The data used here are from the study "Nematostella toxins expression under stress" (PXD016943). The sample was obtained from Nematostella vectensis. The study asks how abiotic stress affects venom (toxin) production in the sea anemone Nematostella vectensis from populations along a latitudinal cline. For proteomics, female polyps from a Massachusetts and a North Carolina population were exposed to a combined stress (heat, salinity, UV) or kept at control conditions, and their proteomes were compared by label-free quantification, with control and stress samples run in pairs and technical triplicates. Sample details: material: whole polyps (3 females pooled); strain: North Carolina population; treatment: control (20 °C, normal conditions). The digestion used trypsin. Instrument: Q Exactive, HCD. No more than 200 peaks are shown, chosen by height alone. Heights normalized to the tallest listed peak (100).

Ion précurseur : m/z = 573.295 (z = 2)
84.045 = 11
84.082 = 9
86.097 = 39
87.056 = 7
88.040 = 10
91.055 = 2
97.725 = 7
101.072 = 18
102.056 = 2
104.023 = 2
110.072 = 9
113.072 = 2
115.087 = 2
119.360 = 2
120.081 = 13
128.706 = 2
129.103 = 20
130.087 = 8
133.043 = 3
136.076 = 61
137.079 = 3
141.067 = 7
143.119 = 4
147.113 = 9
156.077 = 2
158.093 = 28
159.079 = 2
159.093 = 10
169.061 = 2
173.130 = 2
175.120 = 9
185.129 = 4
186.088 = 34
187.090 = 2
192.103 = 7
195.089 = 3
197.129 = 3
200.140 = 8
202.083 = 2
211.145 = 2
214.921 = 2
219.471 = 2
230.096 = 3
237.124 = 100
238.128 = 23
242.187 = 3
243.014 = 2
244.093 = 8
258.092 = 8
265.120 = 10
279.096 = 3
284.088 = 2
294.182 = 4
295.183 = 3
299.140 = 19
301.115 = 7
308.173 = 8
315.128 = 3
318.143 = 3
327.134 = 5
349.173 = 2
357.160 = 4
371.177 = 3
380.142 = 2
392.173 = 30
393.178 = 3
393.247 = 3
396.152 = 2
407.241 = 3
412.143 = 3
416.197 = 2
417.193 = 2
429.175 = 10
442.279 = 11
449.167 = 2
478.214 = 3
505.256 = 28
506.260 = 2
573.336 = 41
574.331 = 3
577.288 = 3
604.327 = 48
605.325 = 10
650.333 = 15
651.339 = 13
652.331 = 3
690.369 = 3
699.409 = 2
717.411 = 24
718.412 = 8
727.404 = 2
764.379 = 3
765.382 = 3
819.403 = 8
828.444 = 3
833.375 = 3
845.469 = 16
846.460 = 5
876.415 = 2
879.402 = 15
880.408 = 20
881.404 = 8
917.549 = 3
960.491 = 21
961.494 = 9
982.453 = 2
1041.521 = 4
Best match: NADQIVLGC(+57.02)R - 99%
PTMs: carbamidomethylation on C9 | Formula: C46H80N16O16S | Calculated mass: 1144.5659 Da | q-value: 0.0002 | Protein's organism: Nematostella vectensis | Neutral mass: 1144.575 Da
Interpreted peaks: y5 at 604.327, Imm-L/I at 86.097, b2 at 186.088, y3 at 392.173, a2 at 158.093, y4 at 505.256, y6 at 717.411, y8 at 960.491, Imm-Q at 101.072, y7 at 845.469, Imm-Q-NH3 at 84.045, Imm-D at 88.040, b4 at 429.175, y5 iso1 at 605.325, y8 iso1 at 961.494, y1 at 175.120, y6 iso1 at 718.412, a1 at 87.056, b3 at 301.115, y3 iso1 at 393.178, y7-NH3 at 828.444, Imm-C(cam) at 133.043, b2 iso1 at 187.090, b2-NH3 at 169.061, b3-NH3 at 284.088, y4 iso1 at 506.260